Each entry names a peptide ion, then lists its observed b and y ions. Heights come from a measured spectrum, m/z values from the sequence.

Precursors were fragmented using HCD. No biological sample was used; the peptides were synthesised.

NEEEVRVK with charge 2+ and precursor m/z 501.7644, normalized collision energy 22
147.113 <12> y1,
244.093 <62> b2,
246.181 <4> y2,
373.135 <19> b3,
379.177 <3> b6++,
380.222 <8> y6++,
402.282 <18> y3,
428.712 <3> b7++,
444.743 <32> y7++,
501.351 <25> y4,
601.246 <3> b5,
630.393 <36> y5,
757.348 <4> b6,
759.436 <100> y6,
856.416 <17> b7,
888.479 <4> y7

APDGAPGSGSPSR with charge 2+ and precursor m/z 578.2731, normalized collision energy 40
169.097 <8> b2,
175.119 <9> y1,
284.124 <5> b3,
341.146 <25> b4,
372.685 <7> y8++,
412.183 <7> b5,
590.289 <5> y6,
647.311 <10> y7,
744.363 <100> y8,
815.401 <5> y9,
872.422 <17> y10,
987.449 <16> y11

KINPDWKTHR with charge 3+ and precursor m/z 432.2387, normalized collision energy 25
175.119 <20> y1,
207.116 <4> y3++,
271.164 <6> y4++,
312.178 <6> y2,
364.204 <100> y5++,
413.226 <46> y3,
421.717 <4> y6++,
470.243 <27> y7++,
527.265 <41> y8++,
541.320 <17> y4,
568.309 <48> b5,
583.807 <30> y9++,
727.400 <6> y5,
754.388 <7> b6,
939.480 <9> y7

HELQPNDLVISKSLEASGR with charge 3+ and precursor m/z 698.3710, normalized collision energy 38
175.119 <12> y1,
232.140 <4> y2,
267.109 <65> b2,
319.172 <9> y3,
360.177 <2> b6++,
380.193 <24> b3,
390.210 <33> y4,
417.691 <19> b7++,
424.235 <6> y8++,
467.751 <7> y9++,
474.233 <1> b8++,
508.251 <89> b4,
519.252 <22> y5,
524.293 <4> y10++,
573.828 <1> y11++,
630.370 <3> y12++,
632.336 <27> y6,
719.368 <96> y7,
744.904 <1> y14++,
793.431 <12> y15++,
834.374 <66> b7,
847.463 <34> y8,
934.495 <100> y9,
947.458 <33> b8,
1046.526 <20> b9,
1047.579 <79> y10,
1146.648 <25> y11,
1159.611 <3> b10,
1259.732 <6> y12,
1374.759 <3> y13,
1488.802 <2> y14,
1585.854 <6> y15

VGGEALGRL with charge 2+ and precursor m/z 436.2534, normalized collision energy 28
132.102 <4> y1,
157.097 <18> b2,
214.119 <8> b3,
229.658 <1> y4++,
265.176 <1> y5++,
288.203 <1> y2,
343.161 <5> b4,
345.224 <19> y3,
358.208 <1> y7++,
370.706 <2> b8++,
414.198 <2> b5,
458.309 <21> y4,
527.282 <1> b6,
529.346 <38> y5,
584.304 <1> b7,
658.388 <8> y6,
715.410 <39> y7,
740.405 <1> b8,
772.431 <100> y8

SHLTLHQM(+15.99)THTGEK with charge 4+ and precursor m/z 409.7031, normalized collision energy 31
147.113 <33> y1,
167.092 <10> y3++,
217.616 <2> y4++,
225.098 <100> b2,
276.155 <5> y2,
286.145 <7> y5++,
333.177 <27> y3,
336.669 <2> y6++,
338.182 <20> b3,
345.190 <11> b6++,
362.166 <12> y9+++,
399.861 <3> y10+++,
401.529 <2> b10+++,
409.219 <10> b7++,
433.543 <8> y11+++,
434.225 <51> y4,
439.230 <23> b4,
454.219 <3> b12+++,
471.238 <11> y12+++,
474.216 <8> y8++,
482.737 <3> b8++,
497.233 <6> b13+++,
516.924 <2> y13+++,
542.746 <16> y9++,
552.314 <13> b5,
571.283 <11> y5,
599.288 <10> y10++,
649.812 <10> y11++,
672.331 <7> y6,
689.373 <3> b6